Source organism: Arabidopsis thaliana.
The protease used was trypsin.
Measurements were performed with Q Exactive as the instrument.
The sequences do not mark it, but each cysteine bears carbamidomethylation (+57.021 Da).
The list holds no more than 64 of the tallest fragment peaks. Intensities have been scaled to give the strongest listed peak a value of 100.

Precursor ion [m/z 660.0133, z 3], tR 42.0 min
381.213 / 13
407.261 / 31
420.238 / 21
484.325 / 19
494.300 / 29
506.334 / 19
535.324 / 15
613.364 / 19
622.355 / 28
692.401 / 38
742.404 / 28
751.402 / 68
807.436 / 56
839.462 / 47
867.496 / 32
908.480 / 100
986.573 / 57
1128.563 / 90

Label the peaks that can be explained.
b4 381.213, y3 407.261, b5 494.300, y4 506.334, internal PPVLQ 535.324, b6 622.355, y6 692.401, b7 751.402, y7 807.436, y8 908.480, y10 1128.563

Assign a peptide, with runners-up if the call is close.
SPPVLQEVGYTDADVFIK
Probability correct: 99%

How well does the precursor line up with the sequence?
theoretical_mz=660.0104; error=+4.3 ppm.

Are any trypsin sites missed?
There are none.

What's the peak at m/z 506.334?
It is y4 at m/z 506.334: the last 4 residues (VFIK), charge 1+.